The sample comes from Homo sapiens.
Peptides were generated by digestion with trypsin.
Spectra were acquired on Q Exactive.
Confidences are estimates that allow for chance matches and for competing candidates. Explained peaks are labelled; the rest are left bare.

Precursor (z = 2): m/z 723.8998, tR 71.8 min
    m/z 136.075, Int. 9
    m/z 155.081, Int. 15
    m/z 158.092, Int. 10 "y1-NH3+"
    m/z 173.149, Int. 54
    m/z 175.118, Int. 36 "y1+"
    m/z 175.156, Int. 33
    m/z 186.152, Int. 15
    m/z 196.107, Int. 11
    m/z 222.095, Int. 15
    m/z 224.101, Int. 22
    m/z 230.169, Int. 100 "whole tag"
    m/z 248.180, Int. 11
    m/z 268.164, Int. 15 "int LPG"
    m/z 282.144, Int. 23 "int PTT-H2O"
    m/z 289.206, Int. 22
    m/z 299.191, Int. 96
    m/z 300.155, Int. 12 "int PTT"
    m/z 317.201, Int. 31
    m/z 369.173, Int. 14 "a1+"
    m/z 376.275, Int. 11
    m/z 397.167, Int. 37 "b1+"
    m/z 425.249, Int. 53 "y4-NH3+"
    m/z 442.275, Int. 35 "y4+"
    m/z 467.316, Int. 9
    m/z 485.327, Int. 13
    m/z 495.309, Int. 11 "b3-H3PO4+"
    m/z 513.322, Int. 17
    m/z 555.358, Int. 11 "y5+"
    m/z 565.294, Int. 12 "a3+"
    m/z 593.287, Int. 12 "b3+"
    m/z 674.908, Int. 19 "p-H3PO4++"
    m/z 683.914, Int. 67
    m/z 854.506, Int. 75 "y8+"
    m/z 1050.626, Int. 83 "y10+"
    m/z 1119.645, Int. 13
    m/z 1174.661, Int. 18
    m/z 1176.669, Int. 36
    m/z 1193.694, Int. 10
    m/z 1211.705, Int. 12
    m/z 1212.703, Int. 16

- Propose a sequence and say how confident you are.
  - [TMT6plex]-S[Phospho]PVPTTLPGLR, 99%

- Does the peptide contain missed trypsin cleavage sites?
  Missed cleavages: none.

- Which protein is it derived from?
  Tensin-2 (TNS2, Q63HR2), residues 1003 to 1013.